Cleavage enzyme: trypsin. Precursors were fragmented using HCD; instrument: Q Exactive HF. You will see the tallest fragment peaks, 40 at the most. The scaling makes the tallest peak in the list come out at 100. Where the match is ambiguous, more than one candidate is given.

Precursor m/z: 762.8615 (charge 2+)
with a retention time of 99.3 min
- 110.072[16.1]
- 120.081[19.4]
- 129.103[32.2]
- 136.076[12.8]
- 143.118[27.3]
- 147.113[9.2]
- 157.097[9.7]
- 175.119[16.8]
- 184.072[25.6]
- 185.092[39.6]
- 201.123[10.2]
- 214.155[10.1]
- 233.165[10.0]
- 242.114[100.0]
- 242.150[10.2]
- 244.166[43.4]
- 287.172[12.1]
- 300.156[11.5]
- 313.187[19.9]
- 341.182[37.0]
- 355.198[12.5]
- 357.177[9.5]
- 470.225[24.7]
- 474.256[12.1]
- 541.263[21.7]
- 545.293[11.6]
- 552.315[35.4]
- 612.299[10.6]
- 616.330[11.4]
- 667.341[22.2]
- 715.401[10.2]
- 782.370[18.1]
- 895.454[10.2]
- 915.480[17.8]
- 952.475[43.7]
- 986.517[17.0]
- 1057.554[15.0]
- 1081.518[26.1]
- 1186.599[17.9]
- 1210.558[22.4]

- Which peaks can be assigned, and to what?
  175.119 [y1 +R], 552.315 [y4 +YLT], 667.341 [y5 +D], 782.370 [y6 +D], 895.454 [y7 +L], 952.475 [y8 +G], 1081.518 [y9 +E], 541.263 [y9++], 1210.558 [y10 +E], 184.072 [b3-H2O], 300.156 [int. GLE], 136.076 [imm Y]

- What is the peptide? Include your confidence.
  1. GSGLEEGLDDYLTR, very strong, 99%

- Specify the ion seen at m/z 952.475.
  m/z 952.475 is assigned as y8, that is, the last 8 residues (GLDDYLTR), charge 1+.

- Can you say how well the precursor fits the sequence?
  Calculation gives m/z 762.8625, hence an error of -1.3 ppm.

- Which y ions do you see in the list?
  y1, y4, y5, y6, y7, y8, y9 and y10.

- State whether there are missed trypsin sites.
  No missed cleavages.